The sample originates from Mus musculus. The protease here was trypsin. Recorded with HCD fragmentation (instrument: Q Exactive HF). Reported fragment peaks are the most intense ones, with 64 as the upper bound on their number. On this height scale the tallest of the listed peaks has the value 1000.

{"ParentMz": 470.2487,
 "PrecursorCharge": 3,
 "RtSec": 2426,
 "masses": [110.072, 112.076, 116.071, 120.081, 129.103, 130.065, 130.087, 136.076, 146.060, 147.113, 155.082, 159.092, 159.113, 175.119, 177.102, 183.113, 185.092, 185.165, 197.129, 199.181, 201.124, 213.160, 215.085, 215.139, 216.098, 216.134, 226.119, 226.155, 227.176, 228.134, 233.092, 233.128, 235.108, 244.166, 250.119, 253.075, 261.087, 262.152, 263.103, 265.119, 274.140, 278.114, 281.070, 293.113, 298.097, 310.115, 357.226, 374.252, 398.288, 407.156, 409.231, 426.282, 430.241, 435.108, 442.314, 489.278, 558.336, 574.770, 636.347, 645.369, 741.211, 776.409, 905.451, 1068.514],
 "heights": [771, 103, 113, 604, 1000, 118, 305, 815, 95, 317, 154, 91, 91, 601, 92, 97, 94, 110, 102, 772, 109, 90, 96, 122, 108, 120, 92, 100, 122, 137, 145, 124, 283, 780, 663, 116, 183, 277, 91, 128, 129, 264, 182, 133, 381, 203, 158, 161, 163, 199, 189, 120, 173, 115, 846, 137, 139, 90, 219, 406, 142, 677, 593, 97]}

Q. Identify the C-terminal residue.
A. A, alanine.

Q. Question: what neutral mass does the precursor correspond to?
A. 1407.724 Da, which is the difference m/z − 1.00728 multiplied by 3.

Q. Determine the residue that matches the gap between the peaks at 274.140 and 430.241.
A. Spacing 156.101 -> arginine (R), residue mass 156.101.

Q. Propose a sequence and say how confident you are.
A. LINYEMSKRPSA (high)

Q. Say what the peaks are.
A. 274.140 = y3, 430.241 = y4, 558.336 = y5, 645.369 = y6, 776.409 = y7, 905.451 = y8, 1068.514 = y9, 227.176 = b2, 199.181 = a2, 407.156 = internal-NYE, 136.076 = imm. Y

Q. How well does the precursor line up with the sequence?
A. Expected m/z 470.2466; deviation +4.4 ppm.

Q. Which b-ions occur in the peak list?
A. b2.

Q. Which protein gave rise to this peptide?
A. Mitochondrial pyruvate carrier 1 (Mpc1, P63030), residues 98 to 109.